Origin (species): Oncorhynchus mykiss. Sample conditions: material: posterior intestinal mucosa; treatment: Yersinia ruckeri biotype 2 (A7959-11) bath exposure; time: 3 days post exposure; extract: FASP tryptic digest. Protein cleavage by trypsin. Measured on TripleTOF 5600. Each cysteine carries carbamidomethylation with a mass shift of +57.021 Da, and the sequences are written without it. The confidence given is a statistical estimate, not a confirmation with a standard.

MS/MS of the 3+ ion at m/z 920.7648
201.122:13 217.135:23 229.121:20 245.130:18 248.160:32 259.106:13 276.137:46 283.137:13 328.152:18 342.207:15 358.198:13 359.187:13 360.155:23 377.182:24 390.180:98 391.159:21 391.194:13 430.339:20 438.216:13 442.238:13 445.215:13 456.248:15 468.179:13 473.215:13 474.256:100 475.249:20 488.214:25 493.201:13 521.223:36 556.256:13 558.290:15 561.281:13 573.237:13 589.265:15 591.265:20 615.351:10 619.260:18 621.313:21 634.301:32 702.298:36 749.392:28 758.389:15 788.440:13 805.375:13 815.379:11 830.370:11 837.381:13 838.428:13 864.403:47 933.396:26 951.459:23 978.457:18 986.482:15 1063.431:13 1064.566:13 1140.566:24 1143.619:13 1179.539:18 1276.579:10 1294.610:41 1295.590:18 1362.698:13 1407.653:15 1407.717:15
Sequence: FQNMIPFDQMTIDDLNDTFPETK
Chance of being right: 0.90
Calculated monoisotopic mass: 2759.2459 Da
Share of listed intensity explained: 45%
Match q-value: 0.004
Neutral mass: 2759.273 Da
Residues whose order the peaks leave open: F1-Q2, P6-T11, I12-D13, D14-L15, N16-T18, P20-E21, T22-K23
Fragment matches: y2 248.160, y4 474.256, y5 621.313, y8 951.459, y10 1179.539, y12 1407.653, b2 276.137, b3 390.180, b4 521.223, b5 634.301, y3-H2O 359.187, y4-H2O 456.248, y4-NH3++ 229.121, y11-H2O 1276.579, y16-NH3++ 933.396, b2-NH3 259.106, internal PET 328.152, internal PFD 360.155, internal FDQ 391.159, internal PFDQ 488.214